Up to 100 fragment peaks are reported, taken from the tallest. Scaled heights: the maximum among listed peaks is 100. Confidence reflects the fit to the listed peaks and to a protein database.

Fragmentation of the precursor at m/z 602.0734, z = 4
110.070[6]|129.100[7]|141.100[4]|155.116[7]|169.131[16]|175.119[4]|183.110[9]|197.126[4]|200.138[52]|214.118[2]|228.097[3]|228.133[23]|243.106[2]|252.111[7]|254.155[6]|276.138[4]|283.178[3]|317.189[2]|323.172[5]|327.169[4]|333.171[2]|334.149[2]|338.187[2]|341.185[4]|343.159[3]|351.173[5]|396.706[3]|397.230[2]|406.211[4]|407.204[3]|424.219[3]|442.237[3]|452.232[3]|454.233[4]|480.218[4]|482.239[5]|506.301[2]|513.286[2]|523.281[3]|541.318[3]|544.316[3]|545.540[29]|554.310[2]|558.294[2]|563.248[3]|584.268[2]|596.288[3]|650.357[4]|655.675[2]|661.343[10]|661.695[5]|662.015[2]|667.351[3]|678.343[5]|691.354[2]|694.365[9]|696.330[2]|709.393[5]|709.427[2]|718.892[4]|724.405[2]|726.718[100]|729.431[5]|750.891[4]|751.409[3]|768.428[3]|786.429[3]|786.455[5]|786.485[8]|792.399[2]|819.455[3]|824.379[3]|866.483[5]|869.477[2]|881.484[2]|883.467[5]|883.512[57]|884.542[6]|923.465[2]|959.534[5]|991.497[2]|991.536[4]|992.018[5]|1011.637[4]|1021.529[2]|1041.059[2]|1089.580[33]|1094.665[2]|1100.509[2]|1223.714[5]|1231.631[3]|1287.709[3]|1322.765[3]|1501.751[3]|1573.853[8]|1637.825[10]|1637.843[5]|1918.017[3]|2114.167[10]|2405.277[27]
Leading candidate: NIPVGSTVHNVEM(+15.99)KPGKGGQLAR
Reliability: 0.99
Elemental formula: C102H173N33O32S | Theoretical neutral mass: 2404.2645 Da | Error: -0.0 ppm | Intensity explained: 55% | Cleavages seen: 12 of 22 | Observed mass: 2404.264 Da | Order not shown by the fragments: N1-I2, G5-V8, N10-V11, E12-M13, K17-G18, G19-A22
Interpreted peaks:
- imm. H, 110.07
- int(PV-CO), 169.13
- y1, 175.12
- int(PV), 197.13
- a2, 200.14
- int(NV), 214.12
- b2, 228.13
- int(GGQ), 243.11
- int(M(+15.99)K), 276.14
- int(KPG), 283.18
- int(NVE), 343.16
- int(HNVE), 480.22
- y10²⁺, 506.30
- y5, 544.32
- y19³⁺, 661.34
- y20³⁺, 694.37
- y21³⁺, 726.72
- y7, 729.43
- y14²⁺, 750.89
- b8-NH3, 751.41
- b8, 768.43
- y8, 786.46
- y9-NH3, 866.48
- y9, 883.51
- y19²⁺, 991.50
- y20²⁺, 1041.06
- y21²⁺, 1089.58
- y12, 1287.71
- y15-CH4SO, 1573.85
- y15, 1637.84
- y19-CH4SO, 1918.02

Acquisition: Protease used: trypsin. The mass spectrometer was TripleTOF 5600.